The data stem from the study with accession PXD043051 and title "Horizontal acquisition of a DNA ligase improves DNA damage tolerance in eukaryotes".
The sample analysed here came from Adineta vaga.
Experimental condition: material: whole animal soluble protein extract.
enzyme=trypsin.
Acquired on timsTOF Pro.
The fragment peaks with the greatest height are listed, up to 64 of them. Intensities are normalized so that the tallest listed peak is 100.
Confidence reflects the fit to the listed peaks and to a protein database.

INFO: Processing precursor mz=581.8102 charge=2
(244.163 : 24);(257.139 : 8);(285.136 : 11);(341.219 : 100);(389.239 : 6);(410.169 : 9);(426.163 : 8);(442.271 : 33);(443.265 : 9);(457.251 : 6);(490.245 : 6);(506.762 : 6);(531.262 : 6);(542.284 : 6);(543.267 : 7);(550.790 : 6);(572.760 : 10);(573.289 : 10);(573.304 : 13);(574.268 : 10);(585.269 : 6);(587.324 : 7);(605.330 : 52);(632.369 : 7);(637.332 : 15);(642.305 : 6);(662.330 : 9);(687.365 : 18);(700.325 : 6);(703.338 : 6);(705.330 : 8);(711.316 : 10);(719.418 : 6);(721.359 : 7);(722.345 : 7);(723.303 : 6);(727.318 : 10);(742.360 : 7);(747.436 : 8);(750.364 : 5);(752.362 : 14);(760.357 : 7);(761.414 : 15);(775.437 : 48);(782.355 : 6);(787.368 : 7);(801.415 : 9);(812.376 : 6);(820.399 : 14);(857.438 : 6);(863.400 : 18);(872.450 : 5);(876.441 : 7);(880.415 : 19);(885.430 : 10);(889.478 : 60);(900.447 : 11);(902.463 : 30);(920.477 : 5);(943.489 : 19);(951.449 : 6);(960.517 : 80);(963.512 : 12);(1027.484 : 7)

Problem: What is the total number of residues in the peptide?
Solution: A total of 11 residues.

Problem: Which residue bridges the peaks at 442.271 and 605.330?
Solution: The step is 163.059; tyrosine (Y) has residue mass 163.063 and matches it.

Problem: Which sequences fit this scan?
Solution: TTANGIYTPPK (prob. 0.99)

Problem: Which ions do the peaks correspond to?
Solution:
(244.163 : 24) y2;(257.139 : 8) ?;(285.136 : 11) ?;(341.219 : 100) y3;(389.239 : 6) ?;(410.169 : 9) ?;(426.163 : 8) ?;(442.271 : 33) y4;(443.265 : 9) ?;(457.251 : 6) ?;(490.245 : 6) ?;(506.762 : 6) ?;(531.262 : 6) ?;(542.284 : 6) ?;(543.267 : 7) ?;(550.790 : 6) ?;(572.760 : 10) ?;(573.289 : 10) ?;(573.304 : 13) ?;(574.268 : 10) ?;(585.269 : 6) ?;(587.324 : 7) y5-H2O;(605.330 : 52) y5;(632.369 : 7) ?;(637.332 : 15) ?;(642.305 : 6) ?;(662.330 : 9) ?;(687.365 : 18) ?;(700.325 : 6) ?;(703.338 : 6) b7-H2O;(705.330 : 8) ?;(711.316 : 10) ?;(719.418 : 6) ?;(721.359 : 7) b7;(722.345 : 7) ?;(723.303 : 6) ?;(727.318 : 10) ?;(742.360 : 7) ?;(747.436 : 8) ?;(750.364 : 5) ?;(752.362 : 14) ?;(760.357 : 7) ?;(761.414 : 15) ?;(775.437 : 48) y7;(782.355 : 6) ?;(787.368 : 7) ?;(801.415 : 9) ?;(812.376 : 6) ?;(820.399 : 14) ?;(857.438 : 6) ?;(863.400 : 18) ?;(872.450 : 5) y8-NH3;(876.441 : 7) ?;(880.415 : 19) ?;(885.430 : 10) ?;(889.478 : 60) y8;(900.447 : 11) ?;(902.463 : 30) ?;(920.477 : 5) ?;(943.489 : 19) y9-NH3;(951.449 : 6) ?;(960.517 : 80) y9;(963.512 : 12) ?;(1027.484 : 7) ?

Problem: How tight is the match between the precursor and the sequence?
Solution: Error +2.5 ppm vs. calculated m/z 581.8088.

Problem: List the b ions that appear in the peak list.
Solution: b7.

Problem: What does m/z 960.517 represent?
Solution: The ion y9 accounts for m/z 960.517: the last 9 residues (ANGIYTPPK), charge 1+.